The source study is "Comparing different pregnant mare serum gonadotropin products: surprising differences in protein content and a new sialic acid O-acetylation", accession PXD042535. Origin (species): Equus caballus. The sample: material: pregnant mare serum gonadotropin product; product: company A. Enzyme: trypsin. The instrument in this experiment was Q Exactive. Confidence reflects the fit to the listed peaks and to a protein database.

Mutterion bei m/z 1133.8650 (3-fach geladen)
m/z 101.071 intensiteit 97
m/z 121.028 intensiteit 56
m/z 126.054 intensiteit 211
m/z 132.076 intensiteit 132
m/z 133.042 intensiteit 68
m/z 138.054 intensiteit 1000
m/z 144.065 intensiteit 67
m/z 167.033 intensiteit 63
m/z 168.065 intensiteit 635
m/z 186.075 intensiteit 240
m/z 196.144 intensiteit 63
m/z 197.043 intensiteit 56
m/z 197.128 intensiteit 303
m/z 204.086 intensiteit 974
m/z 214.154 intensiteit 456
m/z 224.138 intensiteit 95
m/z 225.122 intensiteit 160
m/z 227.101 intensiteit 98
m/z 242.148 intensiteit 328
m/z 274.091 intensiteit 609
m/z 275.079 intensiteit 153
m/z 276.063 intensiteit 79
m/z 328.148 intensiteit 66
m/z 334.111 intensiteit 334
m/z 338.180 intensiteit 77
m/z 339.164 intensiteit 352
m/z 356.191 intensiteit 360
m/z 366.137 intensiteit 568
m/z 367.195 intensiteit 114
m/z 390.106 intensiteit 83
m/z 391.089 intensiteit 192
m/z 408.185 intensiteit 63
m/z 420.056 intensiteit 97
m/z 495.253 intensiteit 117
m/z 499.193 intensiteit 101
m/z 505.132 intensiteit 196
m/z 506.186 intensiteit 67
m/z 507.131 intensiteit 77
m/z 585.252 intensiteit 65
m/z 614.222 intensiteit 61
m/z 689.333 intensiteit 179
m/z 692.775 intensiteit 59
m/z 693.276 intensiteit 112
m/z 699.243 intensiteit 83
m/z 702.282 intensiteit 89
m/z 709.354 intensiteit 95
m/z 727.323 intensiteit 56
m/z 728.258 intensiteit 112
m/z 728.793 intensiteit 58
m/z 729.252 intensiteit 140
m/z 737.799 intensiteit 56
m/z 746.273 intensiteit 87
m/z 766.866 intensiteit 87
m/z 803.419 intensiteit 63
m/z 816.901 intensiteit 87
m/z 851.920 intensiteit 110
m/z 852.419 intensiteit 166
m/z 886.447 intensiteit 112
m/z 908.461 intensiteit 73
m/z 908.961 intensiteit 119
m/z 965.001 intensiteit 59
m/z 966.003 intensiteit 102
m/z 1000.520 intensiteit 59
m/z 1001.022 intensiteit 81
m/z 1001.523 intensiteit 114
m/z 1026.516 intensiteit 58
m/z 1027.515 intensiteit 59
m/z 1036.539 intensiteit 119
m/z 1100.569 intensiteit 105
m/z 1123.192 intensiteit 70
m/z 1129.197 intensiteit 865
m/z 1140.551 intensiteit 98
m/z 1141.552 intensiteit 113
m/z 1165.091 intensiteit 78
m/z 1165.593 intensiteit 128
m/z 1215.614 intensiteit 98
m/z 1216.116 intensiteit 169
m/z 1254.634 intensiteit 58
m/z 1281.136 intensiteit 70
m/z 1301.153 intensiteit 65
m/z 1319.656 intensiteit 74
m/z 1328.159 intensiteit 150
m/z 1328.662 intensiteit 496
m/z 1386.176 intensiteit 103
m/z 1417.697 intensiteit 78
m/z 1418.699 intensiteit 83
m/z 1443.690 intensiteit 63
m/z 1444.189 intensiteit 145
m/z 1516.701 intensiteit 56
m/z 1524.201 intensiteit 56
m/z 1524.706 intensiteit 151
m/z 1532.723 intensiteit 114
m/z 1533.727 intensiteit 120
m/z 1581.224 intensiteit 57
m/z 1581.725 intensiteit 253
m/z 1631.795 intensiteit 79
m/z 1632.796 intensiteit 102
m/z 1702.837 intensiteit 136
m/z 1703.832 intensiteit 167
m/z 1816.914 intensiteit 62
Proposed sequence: QLNC[Carbamidomethyl]DDPETEQAALLAVDYINSHIH[Carbamidomethyl]QGYK
P(correct): 40%
Competing matches: -
Explained peaks:
a1+	101.071
imm C(cam)	133.042
a2+	214.154
b2-H2O+	224.138
b2-NH3+	225.122
b2+	242.148
b3-H2O+	338.180
b3-NH3+	339.164
b3+	356.191
y3+	367.195
y4+	495.253
b4-NH3+	499.193
b5-NH3+	614.222
y5+	689.333
b6-H2O+	728.258
b6-NH3+	729.252
b6+	746.273
y9+	1140.551
y9+ M+1	1141.552